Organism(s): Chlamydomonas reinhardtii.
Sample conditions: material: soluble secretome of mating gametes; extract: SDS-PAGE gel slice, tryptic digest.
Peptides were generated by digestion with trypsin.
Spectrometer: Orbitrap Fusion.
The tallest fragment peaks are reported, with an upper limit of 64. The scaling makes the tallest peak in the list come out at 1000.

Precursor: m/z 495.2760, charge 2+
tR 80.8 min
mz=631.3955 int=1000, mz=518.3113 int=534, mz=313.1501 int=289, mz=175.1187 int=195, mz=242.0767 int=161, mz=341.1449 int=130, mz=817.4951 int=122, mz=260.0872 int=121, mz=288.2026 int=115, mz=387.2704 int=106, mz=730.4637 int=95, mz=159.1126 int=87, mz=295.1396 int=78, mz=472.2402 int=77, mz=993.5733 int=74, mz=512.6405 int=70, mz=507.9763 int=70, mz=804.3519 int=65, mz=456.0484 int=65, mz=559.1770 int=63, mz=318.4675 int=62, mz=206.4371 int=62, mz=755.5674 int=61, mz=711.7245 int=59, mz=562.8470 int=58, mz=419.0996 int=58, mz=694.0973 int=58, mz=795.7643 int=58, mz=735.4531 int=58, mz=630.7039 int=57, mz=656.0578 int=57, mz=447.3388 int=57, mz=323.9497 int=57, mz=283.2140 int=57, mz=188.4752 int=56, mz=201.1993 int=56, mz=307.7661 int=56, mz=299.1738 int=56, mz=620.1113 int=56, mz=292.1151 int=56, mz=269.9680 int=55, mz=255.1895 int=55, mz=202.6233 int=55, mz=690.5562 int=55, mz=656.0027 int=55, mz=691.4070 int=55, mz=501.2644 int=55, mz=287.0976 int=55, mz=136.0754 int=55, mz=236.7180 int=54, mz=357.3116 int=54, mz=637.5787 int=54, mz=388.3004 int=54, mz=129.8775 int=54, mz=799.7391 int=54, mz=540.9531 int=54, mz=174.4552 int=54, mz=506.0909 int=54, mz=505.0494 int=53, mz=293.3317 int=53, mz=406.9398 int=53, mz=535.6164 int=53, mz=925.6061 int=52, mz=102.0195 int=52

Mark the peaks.
175.1187,y1 +R
288.2026,y2 +L
387.2704,y3 +V
518.3113,y4 +M
631.3955,y5 +I
730.4637,y6 +V
817.4951,y7 +S
260.0872,b3 +GDS
472.2402,b5 +VI
242.0767,b3-H2O
341.1449,b4-H2O

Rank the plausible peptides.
{"GDSVIMVLR": "99%"}

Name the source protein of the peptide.
Small nuclear ribonucleoprotein Sm D2 (CHLRE_10g453450v5, A8I074), residues 99 to 107.